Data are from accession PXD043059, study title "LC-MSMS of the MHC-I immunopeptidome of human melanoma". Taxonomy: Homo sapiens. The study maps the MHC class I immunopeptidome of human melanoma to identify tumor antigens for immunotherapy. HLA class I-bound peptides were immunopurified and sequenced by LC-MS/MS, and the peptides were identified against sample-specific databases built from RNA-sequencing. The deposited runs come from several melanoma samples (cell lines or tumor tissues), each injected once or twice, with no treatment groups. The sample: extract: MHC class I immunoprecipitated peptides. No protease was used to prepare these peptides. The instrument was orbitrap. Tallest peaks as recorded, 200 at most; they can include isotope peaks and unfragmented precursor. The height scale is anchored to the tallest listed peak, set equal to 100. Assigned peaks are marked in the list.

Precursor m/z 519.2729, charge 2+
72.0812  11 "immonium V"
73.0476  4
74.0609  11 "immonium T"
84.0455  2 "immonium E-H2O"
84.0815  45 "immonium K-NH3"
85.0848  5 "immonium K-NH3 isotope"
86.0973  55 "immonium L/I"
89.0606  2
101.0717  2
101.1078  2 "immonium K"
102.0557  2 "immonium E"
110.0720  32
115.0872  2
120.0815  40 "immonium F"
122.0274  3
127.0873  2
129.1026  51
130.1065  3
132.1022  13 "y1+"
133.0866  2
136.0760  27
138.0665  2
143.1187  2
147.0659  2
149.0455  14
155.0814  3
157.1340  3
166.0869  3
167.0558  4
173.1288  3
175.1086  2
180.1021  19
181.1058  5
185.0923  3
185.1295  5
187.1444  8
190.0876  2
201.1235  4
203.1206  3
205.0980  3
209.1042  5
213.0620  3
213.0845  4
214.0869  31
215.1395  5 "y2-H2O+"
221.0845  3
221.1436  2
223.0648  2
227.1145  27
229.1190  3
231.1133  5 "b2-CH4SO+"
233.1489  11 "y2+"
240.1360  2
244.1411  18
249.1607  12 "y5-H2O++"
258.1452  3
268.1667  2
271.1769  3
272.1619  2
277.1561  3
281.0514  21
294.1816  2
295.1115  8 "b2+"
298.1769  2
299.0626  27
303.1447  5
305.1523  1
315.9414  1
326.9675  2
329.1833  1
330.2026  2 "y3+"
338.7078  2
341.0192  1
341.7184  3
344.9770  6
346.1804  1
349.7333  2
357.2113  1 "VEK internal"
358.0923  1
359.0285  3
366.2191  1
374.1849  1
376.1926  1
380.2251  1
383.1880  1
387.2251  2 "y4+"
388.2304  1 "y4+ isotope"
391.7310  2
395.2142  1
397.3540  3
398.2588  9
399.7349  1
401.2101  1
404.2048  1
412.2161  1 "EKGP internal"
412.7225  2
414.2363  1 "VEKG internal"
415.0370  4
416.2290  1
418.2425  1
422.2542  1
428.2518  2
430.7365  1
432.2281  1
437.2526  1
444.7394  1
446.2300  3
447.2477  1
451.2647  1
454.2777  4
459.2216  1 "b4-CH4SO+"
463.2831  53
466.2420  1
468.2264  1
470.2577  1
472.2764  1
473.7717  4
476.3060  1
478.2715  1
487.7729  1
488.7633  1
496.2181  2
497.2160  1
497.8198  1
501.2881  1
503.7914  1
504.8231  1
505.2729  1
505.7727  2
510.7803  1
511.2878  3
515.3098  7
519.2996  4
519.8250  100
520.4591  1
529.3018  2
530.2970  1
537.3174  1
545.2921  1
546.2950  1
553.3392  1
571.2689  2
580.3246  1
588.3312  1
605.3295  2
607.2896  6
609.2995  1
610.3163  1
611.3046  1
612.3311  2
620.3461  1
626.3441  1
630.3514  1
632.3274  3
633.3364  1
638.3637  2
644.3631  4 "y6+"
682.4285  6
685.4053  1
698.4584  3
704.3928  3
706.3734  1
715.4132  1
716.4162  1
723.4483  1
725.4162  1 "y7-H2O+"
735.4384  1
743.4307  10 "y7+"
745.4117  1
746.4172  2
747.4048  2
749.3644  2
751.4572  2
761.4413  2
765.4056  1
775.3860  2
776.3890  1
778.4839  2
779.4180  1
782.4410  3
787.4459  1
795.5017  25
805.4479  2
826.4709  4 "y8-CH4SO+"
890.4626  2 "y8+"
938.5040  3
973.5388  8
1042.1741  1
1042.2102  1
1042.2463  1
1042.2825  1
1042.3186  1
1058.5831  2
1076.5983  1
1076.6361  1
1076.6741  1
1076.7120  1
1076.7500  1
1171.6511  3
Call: FM[+15.9949]VEKGPTL, firm
Molecular formula: C47H76N10O14S; Precursor mass error: +4.7 ppm; Matched intensity: 25%; Bonds covered: 7 of 8; Precursor neutral mass: 1036.531 Da; Order taken from the database: E4-K5